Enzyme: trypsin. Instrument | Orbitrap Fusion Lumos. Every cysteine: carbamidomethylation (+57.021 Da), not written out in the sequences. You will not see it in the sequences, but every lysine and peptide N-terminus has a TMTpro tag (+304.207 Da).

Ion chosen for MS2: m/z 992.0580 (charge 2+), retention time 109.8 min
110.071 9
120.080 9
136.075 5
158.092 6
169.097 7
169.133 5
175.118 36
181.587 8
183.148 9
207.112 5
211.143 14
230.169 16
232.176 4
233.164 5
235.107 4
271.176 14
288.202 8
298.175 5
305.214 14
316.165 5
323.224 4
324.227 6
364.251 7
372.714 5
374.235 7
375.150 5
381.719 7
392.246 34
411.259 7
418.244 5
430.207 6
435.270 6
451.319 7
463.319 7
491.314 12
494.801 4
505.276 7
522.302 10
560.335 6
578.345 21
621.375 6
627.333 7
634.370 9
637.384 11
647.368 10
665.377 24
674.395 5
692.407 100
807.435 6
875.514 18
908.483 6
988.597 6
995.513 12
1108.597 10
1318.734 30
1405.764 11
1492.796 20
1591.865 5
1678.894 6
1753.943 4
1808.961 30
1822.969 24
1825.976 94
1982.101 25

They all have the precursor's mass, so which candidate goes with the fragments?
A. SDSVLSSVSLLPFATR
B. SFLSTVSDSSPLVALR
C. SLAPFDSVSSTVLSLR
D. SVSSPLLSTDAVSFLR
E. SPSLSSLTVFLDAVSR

Best fit: D
Match counts for b and y ions: 4 for A, 5 for B, 5 for C, 20 for D and 5 for E.

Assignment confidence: 99%
Assigned peaks: 120.080 [immonium F] | 158.092 [y1-NH3+] | 175.118 [y1+] | 183.148 [internal PL-CO] | 207.112 [internal SF-CO] | 211.143 [internal PL] | 235.107 [internal SF] | 271.176 [y2-NH3+] | 288.202 [y2+] | 298.175 [internal SPL] | 305.214 [cleaved tag] | 324.227 [internal PLL] | 364.251 [a1+] | 375.150 [internal STDA] | 392.246 [b1+] | 411.259 [internal SPLL] | 418.244 [y3-NH3+] | 435.270 [y3+] | 463.319 [a2+] | 491.314 [b2+] | 505.276 [y4-NH3+] | 522.302 [y4+] | 560.335 [b3-H2O+] | 578.345 [b3+] | 621.375 [y5+] | 627.333 [internal PLLSTD] | 637.384 [a4+] | 647.368 [b4-H2O+] | 665.377 [b4+] | 674.395 [y6-H2O+] | 692.407 [y6+] | 807.435 [y7+] | 875.514 [b6+] | 908.483 [y8+] | 988.597 [b7+] | 995.513 [y9+] | 1108.597 [y10+] | 1318.734 [y12+] | 1405.764 [y13+] | 1492.796 [y14+] | 1591.865 [y15+]